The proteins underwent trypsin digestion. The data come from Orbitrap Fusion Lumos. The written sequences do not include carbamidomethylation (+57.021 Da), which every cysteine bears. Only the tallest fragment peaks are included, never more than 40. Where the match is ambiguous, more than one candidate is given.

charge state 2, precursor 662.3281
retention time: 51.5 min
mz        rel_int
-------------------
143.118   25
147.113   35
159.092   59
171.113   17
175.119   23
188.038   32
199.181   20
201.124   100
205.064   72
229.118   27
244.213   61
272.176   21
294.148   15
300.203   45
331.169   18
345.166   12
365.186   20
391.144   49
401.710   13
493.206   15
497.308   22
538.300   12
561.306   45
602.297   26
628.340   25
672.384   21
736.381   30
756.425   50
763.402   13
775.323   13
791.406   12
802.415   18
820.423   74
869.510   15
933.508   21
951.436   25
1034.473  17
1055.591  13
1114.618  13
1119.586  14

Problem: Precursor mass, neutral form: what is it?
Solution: Evaluating 2 × (m/z − 1.00728) gives 1322.642 Da.

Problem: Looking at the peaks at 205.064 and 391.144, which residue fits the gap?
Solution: The match is tryptophan (W): gap 186.080, residue mass 186.079.

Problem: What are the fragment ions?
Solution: 147.113 y_1+ +K | 294.148 y_2+ +M[Oxidation] | 365.186 y_3+ +A | 561.306 y_5+ +PV | 763.402 y_7+ +TT | 820.423 y_8+ +G | 933.508 y_9+ +L | 1119.586 y_10+ +W | 205.064 b_2+ +GM[Oxidation] | 391.144 b_3+ +W | 497.308 y_5-CH4SO+ | 756.425 y_8-CH4SO+ | 802.415 y_8-H2O+ | 401.710 y_8-H2O++ | 869.510 y_9-CH4SO+ | 1055.591 y_10-CH4SO+ | 159.092 Imm-W

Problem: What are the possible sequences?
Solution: GM[Oxidation]WLGTTPVAM[Oxidation]K
P(correct): 0.99

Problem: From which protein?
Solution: Protein kinase, putative (EHI_140330, C4M481), residues 443 to 454; the same sequence is also encoded elsewhere (other genes: 1).

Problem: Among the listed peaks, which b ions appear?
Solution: b2 and b3.

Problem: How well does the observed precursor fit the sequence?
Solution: The theoretical value, m/z 662.3254, yields a relative error of +4.1 ppm.